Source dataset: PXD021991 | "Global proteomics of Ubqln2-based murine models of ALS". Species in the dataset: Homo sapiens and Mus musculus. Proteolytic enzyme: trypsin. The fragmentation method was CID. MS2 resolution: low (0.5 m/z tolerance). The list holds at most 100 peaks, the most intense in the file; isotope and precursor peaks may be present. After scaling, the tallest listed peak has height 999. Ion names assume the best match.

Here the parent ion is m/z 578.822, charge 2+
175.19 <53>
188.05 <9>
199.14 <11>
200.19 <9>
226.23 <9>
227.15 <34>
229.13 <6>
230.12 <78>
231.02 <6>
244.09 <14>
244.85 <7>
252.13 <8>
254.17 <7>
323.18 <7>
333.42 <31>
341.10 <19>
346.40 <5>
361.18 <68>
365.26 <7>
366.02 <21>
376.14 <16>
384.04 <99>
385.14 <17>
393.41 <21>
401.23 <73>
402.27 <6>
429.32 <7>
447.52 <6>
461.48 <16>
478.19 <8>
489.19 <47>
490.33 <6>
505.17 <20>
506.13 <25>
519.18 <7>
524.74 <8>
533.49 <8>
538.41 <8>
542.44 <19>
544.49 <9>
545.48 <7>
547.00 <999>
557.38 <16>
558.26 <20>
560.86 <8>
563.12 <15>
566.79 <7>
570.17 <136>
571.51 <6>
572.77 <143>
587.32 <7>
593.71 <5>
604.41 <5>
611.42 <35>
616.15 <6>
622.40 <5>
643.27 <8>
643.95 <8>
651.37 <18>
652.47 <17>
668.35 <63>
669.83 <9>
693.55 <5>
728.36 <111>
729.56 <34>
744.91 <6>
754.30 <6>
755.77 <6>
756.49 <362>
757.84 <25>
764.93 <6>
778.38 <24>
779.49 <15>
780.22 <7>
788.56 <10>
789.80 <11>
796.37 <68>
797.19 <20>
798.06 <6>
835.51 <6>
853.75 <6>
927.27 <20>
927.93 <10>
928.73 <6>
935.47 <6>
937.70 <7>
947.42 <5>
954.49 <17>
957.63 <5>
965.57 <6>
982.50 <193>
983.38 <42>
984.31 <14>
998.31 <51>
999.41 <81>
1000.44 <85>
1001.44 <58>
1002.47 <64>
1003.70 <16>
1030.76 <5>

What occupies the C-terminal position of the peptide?
Arginine [R].

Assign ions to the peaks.
175.19: y_1 +R
401.23: y_3 +PE
611.42: y_5 +PI
668.35: y_6 +G
796.37: y_7 +Q
361.18: b_1 +(+229.16)-M
489.19: b_2 +Q
756.49: b_5 +GPI
982.50: b_7 +PE
384.04: y_3-NH3
778.38: y_7-H2O
728.36: a_5
385.14: y_3-NH3 iso1
402.27: y_3 iso1
490.33: b_2 iso1
779.49: y_7-H2O iso1
797.19: y_7 iso1
983.38: b_7 iso1

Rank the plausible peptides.
(+229.16)-MQGPIPER
Chance of being right: 0.99
Could also be: none close

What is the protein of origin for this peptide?
Dual specificity mitogen-activated protein kinase kinase 7 (MAP2K7, O14733, Homo sapiens), residues 210 to 217; the same sequence is also encoded elsewhere (other genes: 1).

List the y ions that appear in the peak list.
y1, y3, y5, y6 and y7.